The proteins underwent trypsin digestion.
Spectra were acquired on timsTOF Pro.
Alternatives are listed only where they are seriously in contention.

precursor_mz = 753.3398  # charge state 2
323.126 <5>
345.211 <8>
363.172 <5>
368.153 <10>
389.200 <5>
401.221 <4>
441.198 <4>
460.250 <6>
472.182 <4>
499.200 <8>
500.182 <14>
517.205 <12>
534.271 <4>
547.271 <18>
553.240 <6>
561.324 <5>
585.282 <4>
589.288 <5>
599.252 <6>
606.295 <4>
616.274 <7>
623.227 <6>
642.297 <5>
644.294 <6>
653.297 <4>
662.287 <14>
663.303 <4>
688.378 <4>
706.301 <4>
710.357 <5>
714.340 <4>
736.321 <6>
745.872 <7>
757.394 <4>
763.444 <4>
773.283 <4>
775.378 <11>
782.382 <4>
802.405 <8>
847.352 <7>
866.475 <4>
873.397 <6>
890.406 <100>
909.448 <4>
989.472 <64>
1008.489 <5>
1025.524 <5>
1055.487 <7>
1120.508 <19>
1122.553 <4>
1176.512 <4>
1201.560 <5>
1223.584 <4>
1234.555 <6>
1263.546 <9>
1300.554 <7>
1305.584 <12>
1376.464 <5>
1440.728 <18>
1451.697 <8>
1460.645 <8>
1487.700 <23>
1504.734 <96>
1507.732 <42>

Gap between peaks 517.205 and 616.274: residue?
The distance between the peaks is 99.069, which fits the residue mass of valine (V), 99.068.

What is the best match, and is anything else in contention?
{"EAANMVDLDSDPTK": "confident"}

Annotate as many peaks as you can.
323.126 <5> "unknown"
345.211 <8> "y3"
363.172 <5> "unknown"
368.153 <10> "b4-H2O"
389.200 <5> "unknown"
401.221 <4> "unknown"
441.198 <4> "unknown"
460.250 <6> "unknown"
472.182 <4> "unknown"
499.200 <8> "b5-H2O"
500.182 <14> "b5-NH3"
517.205 <12> "b5"
534.271 <4> "unknown"
547.271 <18> "y5"
553.240 <6> "unknown"
561.324 <5> "unknown"
585.282 <4> "unknown"
589.288 <5> "unknown"
599.252 <6> "b6-NH3"
606.295 <4> "unknown"
616.274 <7> "b6"
623.227 <6> "unknown"
642.297 <5> "unknown"
644.294 <6> "y6-H2O"
653.297 <4> "y12^2"
662.287 <14> "y6"
663.303 <4> "unknown"
688.378 <4> "unknown"
706.301 <4> "unknown"
710.357 <5> "unknown"
714.340 <4> "unknown"
736.321 <6> "unknown"
745.872 <7> "unknown"
757.394 <4> "unknown"
763.444 <4> "unknown"
773.283 <4> "unknown"
775.378 <11> "y7"
782.382 <4> "unknown"
802.405 <8> "unknown"
847.352 <7> "unknown"
866.475 <4> "unknown"
873.397 <6> "unknown"
890.406 <100> "y8"
909.448 <4> "unknown"
989.472 <64> "y9"
1008.489 <5> "unknown"
1025.524 <5> "unknown"
1055.487 <7> "unknown"
1120.508 <19> "y10"
1122.553 <4> "unknown"
1176.512 <4> "unknown"
1201.560 <5> "unknown"
1223.584 <4> "unknown"
1234.555 <6> "y11"
1263.546 <9> "unknown"
1300.554 <7> "unknown"
1305.584 <12> "y12"
1376.464 <5> "unknown"
1440.728 <18> "unknown"
1451.697 <8> "unknown"
1460.645 <8> "unknown"
1487.700 <23> "unknown"
1504.734 <96> "unknown"
1507.732 <42> "unknown"

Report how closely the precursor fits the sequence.
That is an error of -4.3 ppm, since the calculated m/z is 753.3430.

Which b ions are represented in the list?
b5 and b6.

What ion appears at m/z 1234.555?
m/z 1234.555 represents y11, namely the last 11 residues (NMVDLDSDPTK), charge 1+.

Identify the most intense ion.
The ion y8 accounts for m/z 890.406: the last 8 residues (DLDSDPTK), charge 1+.